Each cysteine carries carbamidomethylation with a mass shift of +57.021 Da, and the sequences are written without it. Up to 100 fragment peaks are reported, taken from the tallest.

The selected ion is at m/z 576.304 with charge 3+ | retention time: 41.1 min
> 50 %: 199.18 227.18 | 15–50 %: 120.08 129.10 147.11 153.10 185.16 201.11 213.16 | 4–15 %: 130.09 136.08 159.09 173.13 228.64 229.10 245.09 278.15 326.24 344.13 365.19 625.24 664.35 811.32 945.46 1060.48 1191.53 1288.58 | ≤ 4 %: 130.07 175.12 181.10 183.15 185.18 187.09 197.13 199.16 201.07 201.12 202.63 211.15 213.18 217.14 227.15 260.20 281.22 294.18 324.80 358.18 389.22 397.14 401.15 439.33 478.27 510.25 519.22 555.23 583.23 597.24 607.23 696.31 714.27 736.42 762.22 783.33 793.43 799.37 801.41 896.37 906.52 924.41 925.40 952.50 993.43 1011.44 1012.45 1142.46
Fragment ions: {"y1": 147.11, "y2": 278.15, "y3": 365.19, "y4": 478.27, "y5": 664.35, "y6": 801.41, "y8": 945.46, "y9": 1060.48, "y10": 1191.53, "y11": 1288.58, "b2": 227.18, "b3": 326.24, "b4": 439.33, "y1-H2O": 129.10, "y1-NH3": 130.09, "a2": 199.18, "internal-LS-CO": 173.13, "internal-IP-CO": 183.15, "internal-LV-CO": 185.16, "internal-PM-CO": 201.11, "internal-LS": 201.12, "internal-IP": 211.15, "internal-LV": 213.16, "internal-PM": 229.10, "internal-PMD": 344.13, "internal-PMDG": 401.15, "internal-PMDGSH": 625.24, "W immonium": 159.09}
Best hit: LLVIPMDGSHWLSMK, probability 0.99
Modifications: none; Theoretical neutral mass: 1725.8946 Da; Protein match: glucuronosyltransferase (UGT1A1, A0A8V0Y3D3); Peptide ends: one end was not made by the enzyme

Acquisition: Protease used: trypsin. Fragmentation: HCD; instrument: Q Exactive HF.